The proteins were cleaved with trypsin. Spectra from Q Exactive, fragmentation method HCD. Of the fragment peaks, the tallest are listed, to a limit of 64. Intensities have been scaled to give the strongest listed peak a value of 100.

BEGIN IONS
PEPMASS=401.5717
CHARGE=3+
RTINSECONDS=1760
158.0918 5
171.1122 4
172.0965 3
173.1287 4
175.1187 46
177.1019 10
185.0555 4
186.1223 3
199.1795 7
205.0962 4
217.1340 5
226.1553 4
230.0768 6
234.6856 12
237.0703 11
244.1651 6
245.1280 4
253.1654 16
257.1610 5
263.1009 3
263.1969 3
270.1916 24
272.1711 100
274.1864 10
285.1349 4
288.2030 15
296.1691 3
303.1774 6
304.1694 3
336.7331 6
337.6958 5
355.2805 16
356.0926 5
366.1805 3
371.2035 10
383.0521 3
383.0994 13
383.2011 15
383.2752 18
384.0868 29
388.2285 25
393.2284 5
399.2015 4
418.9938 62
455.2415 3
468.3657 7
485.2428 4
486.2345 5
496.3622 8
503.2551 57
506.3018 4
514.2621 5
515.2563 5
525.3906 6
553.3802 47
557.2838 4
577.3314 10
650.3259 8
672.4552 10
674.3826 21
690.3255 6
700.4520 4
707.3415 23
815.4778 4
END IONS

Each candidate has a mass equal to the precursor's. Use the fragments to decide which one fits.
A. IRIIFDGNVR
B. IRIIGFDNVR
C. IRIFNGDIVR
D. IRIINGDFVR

Candidate B: IRIIGFDNVR.

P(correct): 0.99
Peak identities: 158.0918 -> y(1)-NH3, 171.1122 -> int. IG, 175.1187 -> y(1), 177.1019 -> int. GF-CO, 205.0962 -> int. GF, 230.0768 -> int. DN, 253.1654 -> b(2)-NH3, 257.1610 -> y(2)-NH3, 263.1009 -> int. FD, 270.1916 -> b(2), 274.1864 -> y(2), 355.2805 -> a(3), 371.2035 -> y(3)-NH3, 383.2752 -> b(3), 388.2285 -> y(3), 468.3657 -> a(4), 485.2428 -> y(4)-H2O, 486.2345 -> y(4)-NH3, 496.3622 -> b(4), 503.2551 -> y(4), 553.3802 -> b(5), 650.3259 -> y(5), 672.4552 -> a(6), 690.3255 -> y(6)-NH3, 700.4520 -> b(6), 707.3415 -> y(6), 815.4778 -> b(7)